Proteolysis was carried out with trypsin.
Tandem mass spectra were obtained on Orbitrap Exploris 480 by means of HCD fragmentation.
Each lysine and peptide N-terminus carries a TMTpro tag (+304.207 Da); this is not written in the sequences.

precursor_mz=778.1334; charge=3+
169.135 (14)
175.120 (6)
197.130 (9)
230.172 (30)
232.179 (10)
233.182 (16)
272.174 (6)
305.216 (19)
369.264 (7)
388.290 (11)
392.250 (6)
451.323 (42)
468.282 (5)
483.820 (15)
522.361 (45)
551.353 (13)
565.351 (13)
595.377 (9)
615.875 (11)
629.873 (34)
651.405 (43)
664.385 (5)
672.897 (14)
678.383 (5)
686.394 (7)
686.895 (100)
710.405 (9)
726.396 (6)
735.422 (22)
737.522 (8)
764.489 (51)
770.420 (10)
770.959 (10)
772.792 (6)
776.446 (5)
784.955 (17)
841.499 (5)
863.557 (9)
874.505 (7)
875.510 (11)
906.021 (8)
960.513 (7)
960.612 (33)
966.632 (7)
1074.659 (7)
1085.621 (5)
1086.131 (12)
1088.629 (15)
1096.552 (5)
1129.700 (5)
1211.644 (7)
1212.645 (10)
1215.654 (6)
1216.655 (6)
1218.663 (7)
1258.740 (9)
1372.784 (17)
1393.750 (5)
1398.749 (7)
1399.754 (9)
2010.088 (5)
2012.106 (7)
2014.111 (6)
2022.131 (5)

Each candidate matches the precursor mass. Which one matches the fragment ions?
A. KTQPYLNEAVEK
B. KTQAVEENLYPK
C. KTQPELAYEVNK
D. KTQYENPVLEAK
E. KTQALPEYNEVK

KTQYENPVLEAK, option D. Matched ions (b and y): 5 for A, 5 for B, 5 for C, 21 for D and 5 for E.

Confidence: secure, 99%
Peak labels: 169.135 = internal PV-CO, 197.130 = internal PV, 305.216 = tag ion, 369.264 = b1++, 451.323 = y1, 483.820 = b3++, 522.361 = y2, 565.351 = b4++, 629.873 = b5++, 651.405 = y3, 678.383 = b6-NH3++, 686.895 = b6++, 735.422 = b7++, 737.522 = b1, 764.489 = y4, 776.446 = b8-NH3++, 784.955 = b8++, 841.499 = b9++, 863.557 = y5, 906.021 = b10++, 960.612 = y6, 966.632 = b3, 1074.659 = y7, 1129.700 = b4, 1258.740 = b5, 1372.784 = b6